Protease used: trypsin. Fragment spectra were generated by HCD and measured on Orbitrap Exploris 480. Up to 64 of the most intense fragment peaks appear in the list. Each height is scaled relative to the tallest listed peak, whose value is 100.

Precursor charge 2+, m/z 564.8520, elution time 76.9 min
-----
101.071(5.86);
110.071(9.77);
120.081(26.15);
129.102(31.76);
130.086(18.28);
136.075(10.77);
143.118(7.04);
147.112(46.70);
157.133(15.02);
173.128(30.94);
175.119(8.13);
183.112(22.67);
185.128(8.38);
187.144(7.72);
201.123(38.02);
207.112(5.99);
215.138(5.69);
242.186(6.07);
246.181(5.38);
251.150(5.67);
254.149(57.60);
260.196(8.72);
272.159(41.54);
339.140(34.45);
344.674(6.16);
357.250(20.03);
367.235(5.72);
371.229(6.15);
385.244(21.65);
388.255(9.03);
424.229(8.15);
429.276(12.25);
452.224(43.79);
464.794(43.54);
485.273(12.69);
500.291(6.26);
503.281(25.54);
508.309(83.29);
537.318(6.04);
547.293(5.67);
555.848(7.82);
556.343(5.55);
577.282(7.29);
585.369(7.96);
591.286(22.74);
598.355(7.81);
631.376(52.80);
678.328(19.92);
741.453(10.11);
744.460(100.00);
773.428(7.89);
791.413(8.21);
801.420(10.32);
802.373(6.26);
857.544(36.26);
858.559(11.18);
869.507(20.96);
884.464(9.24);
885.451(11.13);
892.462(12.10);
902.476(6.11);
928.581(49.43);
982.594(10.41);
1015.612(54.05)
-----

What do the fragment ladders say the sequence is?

For precursor m/z 564.8520 and charge 2+: neutral mass 1127.689 Da.

Reading from the C-terminal end, the y series starts at water plus a proton (19.018):
y1 147.112: +128.094 = K
y2 260.196: +113.084 = L/I
y3 388.255: +128.059 = Q
y4 503.281: +115.026 = D
y5 631.376: +128.095 = K
y6 744.460: +113.084 = L/I
y7 857.544: +113.084 = L/I
y8 928.581: +71.037 = A
y9 1015.612: +87.031 = S
How far from the last y ion to MH+? 113.08 = L/I

b series (read from the N-terminus; start 1.007, a proton):
b2 201.123: +200.116 = possibly L/I + S, or T + V
b3 272.159: +71.036 = A
b4 385.244: +113.085 = L/I
b(n) 741.453: +356.209 = unidentified residues
b(n) 869.507: +128.054 = Q
b(n) 982.594: +113.087 = L/I
The gap from the last b ion to the whole peptide (MH+, less water) is 128.09, which corresponds to K

The peptide ISAILKDQIK is the match, with a theoretical mass of 1127.691 Da. Caveat: nothing in these steps tells L from I.

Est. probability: 0.99
Labelled peaks: y1 = 147.112; y2 = 260.196; y3 = 388.255; y4 = 503.281; y5 = 631.376; y6 = 744.460; y7 = 857.544; y7²⁺ = 429.276; y8 = 928.581; y8²⁺ = 464.794; y9 = 1015.612; y9²⁺ = 508.309; b2 = 201.123; b3 = 272.159; b4 = 385.244; b7 = 741.453; b7²⁺ = 371.229; b8 = 869.507; b9 = 982.594; y1-H2O = 129.102; y1-NH3 = 130.086; y2-H2O = 242.186; y4-H2O = 485.273; b2-H2O = 183.112; b3-H2O = 254.149; b4-H2O = 367.235; a2 = 173.128; a4 = 357.250; precursor-H2O²⁺ = 555.848; precursor-NH3²⁺ = 556.343; internal-AI-CO = 157.133; internal-AI = 185.128; imm(Q) = 101.071